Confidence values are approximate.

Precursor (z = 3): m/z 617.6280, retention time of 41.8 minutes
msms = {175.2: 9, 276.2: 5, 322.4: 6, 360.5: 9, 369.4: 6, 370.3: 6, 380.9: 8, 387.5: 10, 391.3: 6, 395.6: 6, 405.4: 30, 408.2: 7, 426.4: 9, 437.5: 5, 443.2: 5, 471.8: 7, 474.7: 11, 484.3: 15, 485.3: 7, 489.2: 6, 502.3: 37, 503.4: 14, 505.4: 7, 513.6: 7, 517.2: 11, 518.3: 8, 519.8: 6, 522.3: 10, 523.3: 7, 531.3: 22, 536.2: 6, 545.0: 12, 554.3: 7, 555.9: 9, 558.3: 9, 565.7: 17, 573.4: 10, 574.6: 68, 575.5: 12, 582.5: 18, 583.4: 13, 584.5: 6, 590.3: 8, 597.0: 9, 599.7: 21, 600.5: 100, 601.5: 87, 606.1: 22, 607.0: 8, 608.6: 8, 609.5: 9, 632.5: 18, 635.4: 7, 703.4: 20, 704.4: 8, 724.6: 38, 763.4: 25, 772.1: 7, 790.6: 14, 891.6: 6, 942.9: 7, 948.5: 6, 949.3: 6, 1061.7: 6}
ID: M(+15.99)YNPLQQGLSANIDDR
Confidence: almost certain
Formula: C77H123N23O28S
Monoisotopic mass: 1849.8629 Da
Error: -0.4 ppm
Bond coverage: 10 of 15
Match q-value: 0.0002
Precursor neutral mass: 1849.862 Da
Labelled peaks: y1 = 175.2, y3 = 405.4, b3-NH3 = 408.2, b8++ = 474.7, b4-NH3 = 505.4, b4 = 522.3, b9++ = 531.3, y10++ = 545.0, b10++ = 574.6, y5 = 632.5, b5 = 635.4, y6 = 703.4, y6 isotope = 704.4, b6 = 763.4, y7 = 790.6, b7 = 891.6, b8 = 948.5, b9 = 1061.7

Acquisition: This one is from Verticillium longisporum. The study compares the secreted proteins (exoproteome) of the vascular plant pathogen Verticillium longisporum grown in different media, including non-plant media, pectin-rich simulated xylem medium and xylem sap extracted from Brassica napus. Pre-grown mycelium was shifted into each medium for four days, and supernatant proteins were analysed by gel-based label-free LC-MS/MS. Recorded for this sample: strain: Vl43; material: culture supernatant (exoproteome); medium: simulated xylem medium; time: 4 days in test medium after 4 days pre-culture. Digestion enzyme: trypsin. Fragmentation: CID; instrument: LTQ Orbitrap Velos. Fragments were measured at unit resolution, so match them within 0.5 m/z.